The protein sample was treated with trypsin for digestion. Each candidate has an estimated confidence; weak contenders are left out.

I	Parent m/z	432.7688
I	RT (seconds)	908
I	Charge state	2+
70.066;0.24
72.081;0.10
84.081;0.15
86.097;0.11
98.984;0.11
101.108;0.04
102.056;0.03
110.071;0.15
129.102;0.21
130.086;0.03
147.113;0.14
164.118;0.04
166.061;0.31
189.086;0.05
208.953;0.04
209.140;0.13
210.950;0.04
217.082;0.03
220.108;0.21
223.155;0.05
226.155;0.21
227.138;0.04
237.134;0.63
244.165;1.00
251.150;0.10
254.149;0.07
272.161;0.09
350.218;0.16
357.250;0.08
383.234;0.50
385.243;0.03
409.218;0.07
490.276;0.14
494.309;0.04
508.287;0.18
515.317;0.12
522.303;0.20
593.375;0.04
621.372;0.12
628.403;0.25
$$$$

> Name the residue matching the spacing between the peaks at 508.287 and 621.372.
Measured gap 113.085 versus residue mass 113.084: a match to leucine or isoleucine (L/I).

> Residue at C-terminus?
Lysine (K).

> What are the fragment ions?
y1 +K 147.113
y2 +P 244.165
y3 +I 357.250
y5 +SA 515.317
y6 +L 628.403
y7(2+) +H 383.234
b2 +VH 237.134
b3 +L 350.218
b5 +SA 508.287
b6 +I 621.372
y1-H2O 129.102
y1-NH3 130.086
y2-H2O 226.155
y2-NH3 227.138
b5-H2O 490.276
a2 209.140
a6 593.375
HL-CO internal 223.155
HL internal 251.150
LSA-H2O internal 254.149
LSA internal 272.161
LSAI internal 385.243
HLSA internal 409.218
Imm-P 70.066
Imm-V 72.081
Imm-K-NH3 84.081
Imm-L/I 86.097
Imm-K 101.108
Imm-H 110.071

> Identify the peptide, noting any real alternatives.
VHLSAIPK
Certainty: confident